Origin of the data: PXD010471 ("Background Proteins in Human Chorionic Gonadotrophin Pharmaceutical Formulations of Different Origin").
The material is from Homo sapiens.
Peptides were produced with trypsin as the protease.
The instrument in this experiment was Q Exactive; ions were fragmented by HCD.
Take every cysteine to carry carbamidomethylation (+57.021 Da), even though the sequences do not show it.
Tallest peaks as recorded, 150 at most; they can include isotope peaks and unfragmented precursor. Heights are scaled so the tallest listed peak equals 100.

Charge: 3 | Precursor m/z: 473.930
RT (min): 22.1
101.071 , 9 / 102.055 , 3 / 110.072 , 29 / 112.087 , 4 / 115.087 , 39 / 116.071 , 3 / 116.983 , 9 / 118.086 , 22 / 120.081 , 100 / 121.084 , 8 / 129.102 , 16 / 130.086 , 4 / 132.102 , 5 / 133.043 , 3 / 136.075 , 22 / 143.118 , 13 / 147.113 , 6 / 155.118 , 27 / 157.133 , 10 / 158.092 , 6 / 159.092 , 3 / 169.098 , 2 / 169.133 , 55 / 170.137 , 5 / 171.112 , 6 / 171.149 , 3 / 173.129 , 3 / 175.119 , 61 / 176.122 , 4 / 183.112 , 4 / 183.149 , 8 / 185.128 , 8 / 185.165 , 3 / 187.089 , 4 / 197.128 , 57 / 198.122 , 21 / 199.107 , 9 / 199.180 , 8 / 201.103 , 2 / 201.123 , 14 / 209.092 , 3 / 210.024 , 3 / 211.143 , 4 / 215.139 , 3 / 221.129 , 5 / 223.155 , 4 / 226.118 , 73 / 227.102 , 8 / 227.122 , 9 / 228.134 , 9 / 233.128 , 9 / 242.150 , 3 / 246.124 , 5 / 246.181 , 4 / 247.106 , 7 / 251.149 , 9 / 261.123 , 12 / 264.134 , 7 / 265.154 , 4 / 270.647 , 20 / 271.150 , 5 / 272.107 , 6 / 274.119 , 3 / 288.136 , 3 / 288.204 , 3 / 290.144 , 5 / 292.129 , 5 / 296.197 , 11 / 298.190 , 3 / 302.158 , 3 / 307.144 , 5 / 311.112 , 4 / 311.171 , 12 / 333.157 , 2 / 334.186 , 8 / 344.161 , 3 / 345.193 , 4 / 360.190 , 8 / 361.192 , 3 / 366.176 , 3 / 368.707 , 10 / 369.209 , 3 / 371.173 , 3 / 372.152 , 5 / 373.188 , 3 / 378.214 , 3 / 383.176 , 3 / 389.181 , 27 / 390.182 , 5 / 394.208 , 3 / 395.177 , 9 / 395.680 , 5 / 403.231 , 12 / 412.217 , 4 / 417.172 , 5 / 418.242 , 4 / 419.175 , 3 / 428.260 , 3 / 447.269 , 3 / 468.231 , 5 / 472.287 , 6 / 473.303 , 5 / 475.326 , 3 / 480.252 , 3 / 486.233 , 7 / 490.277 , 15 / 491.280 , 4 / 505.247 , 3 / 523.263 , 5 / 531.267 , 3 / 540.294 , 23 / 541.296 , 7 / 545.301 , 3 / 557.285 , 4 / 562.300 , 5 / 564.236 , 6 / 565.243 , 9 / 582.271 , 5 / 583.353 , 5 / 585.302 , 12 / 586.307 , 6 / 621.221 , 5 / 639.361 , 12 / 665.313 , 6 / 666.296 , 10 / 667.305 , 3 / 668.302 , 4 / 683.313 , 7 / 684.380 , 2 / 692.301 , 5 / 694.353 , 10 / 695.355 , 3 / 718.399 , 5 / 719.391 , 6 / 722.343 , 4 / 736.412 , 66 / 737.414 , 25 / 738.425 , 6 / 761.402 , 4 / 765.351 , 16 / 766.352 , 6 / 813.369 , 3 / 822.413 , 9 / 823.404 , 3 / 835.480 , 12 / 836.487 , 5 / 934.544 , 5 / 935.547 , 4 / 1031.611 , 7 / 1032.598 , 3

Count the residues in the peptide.
The peptide is 12 residues long.

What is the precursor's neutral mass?
Applying (m/z − 1.00728) × 3 yields 1418.768 Da.

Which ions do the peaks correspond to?
- 175.119: y1
- 290.144: y2
- 403.231: y3
- 540.294: y4
- 270.647: y4++
- 639.361: y5
- 736.412: y6
- 368.707: y6++
- 835.480: y7
- 418.242: y7++
- 934.544: y8
- 226.118: b2
- 389.181: b3
- 486.233: b4
- 585.302: b5
- 158.092: y1-NH3
- 523.263: y4-NH3
- 718.399: y6-H2O
- 360.190: y6-NH3++
- 209.092: b2-NH3
- 371.173: b3-H2O
- 372.152: b3-NH3
- 198.122: a2
- 296.197: int(PVV)
- 334.186: int(PVH)
- 366.176: int(HLD)
- 447.269: int(PVHL)
- 562.300: int(PVHLD)
- 101.071: imm(Q)
- 110.072: imm(H)
- 112.087: imm(R-NH3)
- 136.075: imm(Y)
- 176.122: y1 isotope
- 227.122: b2 isotope
- 271.150: y4++ isotope
- 369.209: y6++ isotope
- 390.182: b3 isotope
- 541.296: y4 isotope
- 586.307: b5 isotope
- 737.414: y6 isotope
- 836.487: y7 isotope
- 935.547: y8 isotope

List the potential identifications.
PQYPVVPVHLDR
Match confidence: secure

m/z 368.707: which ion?
That peak, m/z 368.707, is y6++: the last 6 residues (PVHLDR), charge 2+.

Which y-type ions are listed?
y1, y2, y3, y4, y5, y6, y7 and y8.

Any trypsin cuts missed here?
Missed sites: 0.

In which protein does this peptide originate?
Non-secretory ribonuclease (RNASE2, P10153), residues 148 to 159.